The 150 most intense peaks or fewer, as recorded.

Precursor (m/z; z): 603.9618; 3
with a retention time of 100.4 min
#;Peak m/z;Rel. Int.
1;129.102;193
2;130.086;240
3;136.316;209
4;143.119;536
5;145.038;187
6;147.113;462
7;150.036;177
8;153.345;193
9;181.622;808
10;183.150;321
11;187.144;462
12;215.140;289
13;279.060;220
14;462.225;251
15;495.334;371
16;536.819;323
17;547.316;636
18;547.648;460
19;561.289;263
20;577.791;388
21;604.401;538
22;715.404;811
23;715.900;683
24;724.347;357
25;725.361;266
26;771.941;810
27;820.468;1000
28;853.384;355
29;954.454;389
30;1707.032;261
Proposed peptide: TLDIAENVTEYVDEAK
Assignment confidence: strong
Modifications: none; Chemical formula: C78H124N18O31; Monoisotopic mass: 1808.8680 Da; Mass error: -2.4 ppm; Share of listed intensity explained: 26%; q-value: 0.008
Ions assigned: {"147.113": "y1", "187.144": "a2", "954.454": "y8", "724.347": "y6", "853.384": "y7", "215.140": "b2", "561.289": "y5", "462.225": "y4", "130.086": "y1-NH3", "129.102": "y1-H2O"}

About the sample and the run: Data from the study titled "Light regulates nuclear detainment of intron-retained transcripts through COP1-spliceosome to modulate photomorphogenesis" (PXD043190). Material from Arabidopsis thaliana was analysed. Conditions of this sample: genotype: DCS2 overexpression (YFP tag); treatment: immunoprecipitation bait DCS2 (YFP tag). The proteins were cleaved with trypsin. How were the spectra acquired? On Orbitrap Fusion, using HCD.